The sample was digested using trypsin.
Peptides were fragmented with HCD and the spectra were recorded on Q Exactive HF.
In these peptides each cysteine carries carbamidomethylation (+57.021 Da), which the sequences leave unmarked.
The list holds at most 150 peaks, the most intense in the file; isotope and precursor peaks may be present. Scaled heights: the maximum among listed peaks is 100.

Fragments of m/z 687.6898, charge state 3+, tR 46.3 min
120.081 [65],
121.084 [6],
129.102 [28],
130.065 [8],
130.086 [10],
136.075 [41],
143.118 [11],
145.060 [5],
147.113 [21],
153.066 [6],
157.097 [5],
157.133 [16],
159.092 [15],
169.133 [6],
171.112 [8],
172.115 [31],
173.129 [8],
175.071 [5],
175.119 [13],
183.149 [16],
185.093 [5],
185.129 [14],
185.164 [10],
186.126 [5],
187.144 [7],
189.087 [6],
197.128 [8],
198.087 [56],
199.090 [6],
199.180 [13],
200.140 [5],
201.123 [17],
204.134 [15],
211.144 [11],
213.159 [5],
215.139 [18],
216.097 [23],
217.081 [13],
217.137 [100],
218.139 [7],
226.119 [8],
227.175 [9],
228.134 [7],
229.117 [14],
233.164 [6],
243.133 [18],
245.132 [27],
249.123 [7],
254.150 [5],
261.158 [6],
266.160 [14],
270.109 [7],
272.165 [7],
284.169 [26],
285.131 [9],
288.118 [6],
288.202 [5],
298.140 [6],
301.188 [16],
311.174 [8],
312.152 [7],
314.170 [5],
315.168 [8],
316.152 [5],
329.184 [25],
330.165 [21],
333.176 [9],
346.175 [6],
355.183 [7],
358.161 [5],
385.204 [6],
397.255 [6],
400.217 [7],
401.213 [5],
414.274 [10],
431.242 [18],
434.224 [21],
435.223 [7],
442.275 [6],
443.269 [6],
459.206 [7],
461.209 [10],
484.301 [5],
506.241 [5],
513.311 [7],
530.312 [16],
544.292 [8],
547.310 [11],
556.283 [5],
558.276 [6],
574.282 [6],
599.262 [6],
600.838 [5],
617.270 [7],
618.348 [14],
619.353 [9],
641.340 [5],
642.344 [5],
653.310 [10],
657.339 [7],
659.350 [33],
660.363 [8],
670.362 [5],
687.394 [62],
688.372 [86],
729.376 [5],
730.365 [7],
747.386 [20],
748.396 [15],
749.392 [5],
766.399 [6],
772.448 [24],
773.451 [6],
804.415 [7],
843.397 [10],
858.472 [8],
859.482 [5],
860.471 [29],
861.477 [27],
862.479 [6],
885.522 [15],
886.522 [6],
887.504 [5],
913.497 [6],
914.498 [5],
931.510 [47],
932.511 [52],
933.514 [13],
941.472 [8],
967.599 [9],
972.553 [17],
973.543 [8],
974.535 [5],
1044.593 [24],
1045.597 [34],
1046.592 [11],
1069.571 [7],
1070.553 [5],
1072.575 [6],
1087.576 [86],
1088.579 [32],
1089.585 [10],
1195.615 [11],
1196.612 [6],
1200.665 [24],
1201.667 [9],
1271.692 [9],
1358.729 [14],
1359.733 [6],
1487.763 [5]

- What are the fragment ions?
  F immonium = 120.081, F immonium 13C = 121.084, y1-H2O = 129.102, y1-NH3 = 130.086, y1 = 147.113, a2 = 217.137, a2 13C = 218.139, b2 = 245.132, y2-H2O = 266.160, int ESA-H2O = 270.109, y2 = 284.169, int ESA = 288.118, int IN(+0.98)S-H2O = 298.140, int IN(+0.98)S = 316.152, int LTD = 330.165, b3 = 346.175, int DLE = 358.161, y3 = 431.242, y7++ = 443.269, int TDLE = 459.206, b4 = 461.209, y4 = 530.312, y9++ = 544.292, b5-H2O = 556.283, b5 = 574.282, y10++ = 600.838, y5-H2O = 641.340, y5 = 659.350, y6 = 772.448, y6 13C = 773.451, b8-H2O = 843.397, y7 = 885.522, y7 13C = 886.522, y8 = 972.553, y9-H2O = 1069.571, y9-NH3 = 1070.553, y9 = 1087.576, y9 13C = 1088.579, y9 13C2 = 1089.585, y10 = 1200.665, y10 13C = 1201.667, y11 = 1271.692, y12 = 1358.729, y12 13C = 1359.733, y13 = 1487.763

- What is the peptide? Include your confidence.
  MLTDLESAIN(+0.98)SLIEVFHK
Probability: 99%

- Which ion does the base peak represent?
  It is a2 at m/z 217.137: the first 2 residues (ML), charge 1+, minus CO.

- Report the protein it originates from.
  Protein S100 (S100A8, C3S7K5), residues 1 to 18.